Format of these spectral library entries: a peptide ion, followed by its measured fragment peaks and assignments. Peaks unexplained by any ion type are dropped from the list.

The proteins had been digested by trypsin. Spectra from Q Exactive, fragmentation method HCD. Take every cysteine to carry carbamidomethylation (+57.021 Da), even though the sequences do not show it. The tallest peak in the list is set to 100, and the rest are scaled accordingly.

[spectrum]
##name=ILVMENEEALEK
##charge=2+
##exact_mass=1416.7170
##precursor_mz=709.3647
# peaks
129.102 13 "y1-H2O"
130.087 7 "y1-NH3"
147.113 11 "y1"
185.165 14 "int LV-CO"
199.180 100 "a2"
203.121 19 "int VM-CO"
213.159 7 "int LV"
227.175 98 "b2"
231.116 8 "int VM"
233.095 3 "int ME-CO"
243.134 3 "int LE"
244.092 7 "int EN"
258.145 10 "y2-H2O"
261.089 6 "int ME"
276.155 8 "y2"
326.243 15 "b3"
330.129 3 "int EEA"
373.135 9 "int ENE"
375.132 3 "int MEN"
389.239 10 "y3"
444.173 6 "int NEEA"
460.277 21 "y4"
589.320 10 "y5"
718.359 6 "y6"
832.403 15 "y7"
943.429 6 "y8-H2O"
961.447 23 "y8"
1092.486 43 "y9"
1191.558 31 "y10"
1304.646 3 "y11"
Chance of being right: 99%

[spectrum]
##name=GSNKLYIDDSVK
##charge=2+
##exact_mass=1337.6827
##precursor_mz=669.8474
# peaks
129.103 100 "y1-H2O"
130.086 26 "y1-NH3"
136.076 7 "imm(Y)"
147.114 37 "y1"
246.182 11 "y2"
259.107 9 "b3"
333.215 18 "y3"
370.174 7 "b4-NH3"
448.244 16 "y4"
483.257 9 "b5-NH3"
500.287 20 "b5"
563.273 9 "y5"
676.351 12 "y6"
839.414 42 "y7"
952.497 31 "y8"
1080.604 9 "y9"
Chance of being right: 99%